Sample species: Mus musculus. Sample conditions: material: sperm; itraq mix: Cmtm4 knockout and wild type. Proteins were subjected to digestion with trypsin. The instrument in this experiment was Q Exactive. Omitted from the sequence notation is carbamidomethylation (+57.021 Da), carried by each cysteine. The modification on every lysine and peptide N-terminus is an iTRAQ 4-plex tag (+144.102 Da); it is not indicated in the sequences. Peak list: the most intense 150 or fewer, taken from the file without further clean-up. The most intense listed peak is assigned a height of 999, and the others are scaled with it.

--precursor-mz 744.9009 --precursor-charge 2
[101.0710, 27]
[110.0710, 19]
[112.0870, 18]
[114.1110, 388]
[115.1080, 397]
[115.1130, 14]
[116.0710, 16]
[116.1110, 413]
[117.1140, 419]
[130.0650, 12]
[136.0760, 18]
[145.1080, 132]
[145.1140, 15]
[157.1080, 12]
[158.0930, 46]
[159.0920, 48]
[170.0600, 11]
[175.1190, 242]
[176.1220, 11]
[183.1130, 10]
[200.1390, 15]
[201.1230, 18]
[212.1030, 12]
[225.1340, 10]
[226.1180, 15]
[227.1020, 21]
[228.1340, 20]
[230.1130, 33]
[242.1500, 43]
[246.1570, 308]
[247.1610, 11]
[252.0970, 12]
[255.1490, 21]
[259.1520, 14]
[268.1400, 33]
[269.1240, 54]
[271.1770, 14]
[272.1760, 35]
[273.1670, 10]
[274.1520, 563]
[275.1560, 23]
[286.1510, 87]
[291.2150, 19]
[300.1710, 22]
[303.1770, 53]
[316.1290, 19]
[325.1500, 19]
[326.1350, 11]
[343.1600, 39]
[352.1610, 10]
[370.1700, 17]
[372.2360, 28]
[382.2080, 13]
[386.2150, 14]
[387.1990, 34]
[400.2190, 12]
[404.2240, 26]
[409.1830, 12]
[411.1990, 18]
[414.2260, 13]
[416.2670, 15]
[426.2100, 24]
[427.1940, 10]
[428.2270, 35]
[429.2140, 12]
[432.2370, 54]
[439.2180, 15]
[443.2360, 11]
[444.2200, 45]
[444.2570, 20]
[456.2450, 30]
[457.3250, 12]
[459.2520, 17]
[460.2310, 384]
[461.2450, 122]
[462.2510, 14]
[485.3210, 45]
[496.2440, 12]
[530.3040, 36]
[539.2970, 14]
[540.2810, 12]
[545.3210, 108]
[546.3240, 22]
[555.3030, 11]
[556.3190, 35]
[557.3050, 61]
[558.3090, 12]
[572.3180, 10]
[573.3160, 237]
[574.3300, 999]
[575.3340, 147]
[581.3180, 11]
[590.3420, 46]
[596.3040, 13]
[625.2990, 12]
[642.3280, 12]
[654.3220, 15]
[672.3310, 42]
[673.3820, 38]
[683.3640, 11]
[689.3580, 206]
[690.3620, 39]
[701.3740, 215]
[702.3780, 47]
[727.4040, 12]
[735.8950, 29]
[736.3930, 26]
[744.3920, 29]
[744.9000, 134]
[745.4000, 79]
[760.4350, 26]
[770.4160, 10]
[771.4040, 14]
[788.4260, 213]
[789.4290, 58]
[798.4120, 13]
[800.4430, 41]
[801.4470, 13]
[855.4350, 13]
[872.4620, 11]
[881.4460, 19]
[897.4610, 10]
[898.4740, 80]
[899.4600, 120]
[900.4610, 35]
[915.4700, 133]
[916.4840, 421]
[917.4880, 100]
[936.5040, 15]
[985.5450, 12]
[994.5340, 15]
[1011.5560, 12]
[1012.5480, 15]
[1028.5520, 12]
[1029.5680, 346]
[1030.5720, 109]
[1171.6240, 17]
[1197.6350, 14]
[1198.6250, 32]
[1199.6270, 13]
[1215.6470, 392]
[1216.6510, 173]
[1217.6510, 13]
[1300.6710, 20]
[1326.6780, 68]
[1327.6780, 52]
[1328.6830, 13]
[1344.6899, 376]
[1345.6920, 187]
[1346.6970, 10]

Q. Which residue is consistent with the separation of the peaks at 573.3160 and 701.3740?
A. The step is 128.0580; glutamine (Q) has residue mass 128.0586 and matches it.

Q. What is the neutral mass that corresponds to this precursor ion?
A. 1487.787 Da, from (m/z − 1.00728) × 2.

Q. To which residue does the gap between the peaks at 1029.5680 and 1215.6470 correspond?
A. For a gap of 186.0790, the match is tryptophan (W), with residue mass 186.0793.

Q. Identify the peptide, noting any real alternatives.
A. EWLQVDLGTQR [0.99]

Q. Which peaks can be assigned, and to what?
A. 175.1190 y_1, 303.1770 y_2, 404.2240 y_3, 461.2450 y_4, 574.3300 y_5, 689.3580 y_6, 788.4260 y_7, 916.4840 y_8, 1029.5680 y_9, 1215.6470 y_10, 274.1520 b_1, 460.2310 b_2, 573.3160 b_3, 701.3740 b_4, 800.4430 b_5, 915.4700 b_6, 1028.5520 b_7, 157.1080 y_1-H2O, 158.0930 y_1-NH3, 286.1510 y_2-NH3, 386.2150 y_3-H2O, 387.1990 y_3-NH3, 443.2360 y_4-H2O, 444.2200 y_4-NH3, 556.3190 y_5-H2O, 557.3050 y_5-NH3, 672.3310 y_6-NH3, 770.4160 y_7-H2O, 771.4040 y_7-NH3, 898.4740 y_8-H2O, 899.4600 y_8-NH3, 1011.5560 y_9-H2O, 1012.5480 y_9-NH3, 1197.6350 y_10-H2O, 1198.6250 y_10-NH3, 555.3030 b_3-H2O, 683.3640 b_4-H2O, 897.4610 b_6-H2O, 246.1570 a_1, 432.2370 a_2, 545.3210 a_3, 673.3820 a_4, 735.8950 precursor-H2O(2+), 744.9000 precursor(2+), 200.1390 internal QV-CO, 212.1030 internal TQ-H2O, 228.1340 internal QV, 230.1130 internal TQ, 242.1500 internal LQ, 272.1760 internal WL-CO, 300.1710 internal WL, 343.1600 internal QVD, 400.2190 internal LGTQ, 428.2270 internal WLQ, 456.2450 internal LQVD, 101.0710 immonium Q, 112.0870 immonium R-NH3, 159.0920 immonium W, 145.1080 cleaved tag, 114.1110 tag reporter, 115.1080 tag reporter, 115.1130 tag reporter, 116.1110 tag reporter, 117.1140 tag reporter, 176.1220 y_1 13C, 247.1610 a_1 13C, 275.1560 b_1 13C, 462.2510 y_4 13C, 546.3240 a_3 13C, 558.3090 y_5-NH3 13C, 575.3340 y_5 13C, 690.3620 y_6 13C, 702.3780 b_4 13C, 736.3930 precursor-H2O(2+) 13C, 745.4000 precursor(2+) 13C, 789.4290 y_7 13C, 801.4470 b_5 13C, 900.4610 y_8-NH3 13C, 917.4880 y_8 13C, 1030.5720 y_9 13C, 1199.6270 y_10-NH3 13C, 1216.6510 y_10 13C, 1217.6510 y_10 13C2